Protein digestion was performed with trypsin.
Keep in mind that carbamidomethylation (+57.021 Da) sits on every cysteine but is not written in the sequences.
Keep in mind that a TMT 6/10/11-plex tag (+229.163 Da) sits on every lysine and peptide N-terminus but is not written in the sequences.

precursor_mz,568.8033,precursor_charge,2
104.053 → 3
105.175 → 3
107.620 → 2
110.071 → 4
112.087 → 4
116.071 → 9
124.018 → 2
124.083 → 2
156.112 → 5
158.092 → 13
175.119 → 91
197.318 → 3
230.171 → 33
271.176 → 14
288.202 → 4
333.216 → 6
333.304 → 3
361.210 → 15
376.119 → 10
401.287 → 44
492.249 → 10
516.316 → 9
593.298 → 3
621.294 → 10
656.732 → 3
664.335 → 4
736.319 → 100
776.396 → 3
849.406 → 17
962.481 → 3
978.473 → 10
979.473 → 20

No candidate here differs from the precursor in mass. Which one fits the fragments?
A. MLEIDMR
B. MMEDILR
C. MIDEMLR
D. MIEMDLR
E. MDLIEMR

Choice B, MMEDILR.

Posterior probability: 99%
Assigned peaks: b4 = 736.319; y1 = 175.119; y3 = 401.287; cleaved tag = 230.171; b5 = 849.406; b1 = 361.210; y2-NH3 = 271.176; y1-NH3 = 158.092; int MED = 376.119; b2 = 492.249; b3 = 621.294; y4 = 516.316; a1 = 333.216; immonium R-NH3 = 112.087; y2 = 288.202; a3 = 593.298; b6 = 962.481; y6 = 776.396; immonium M = 104.053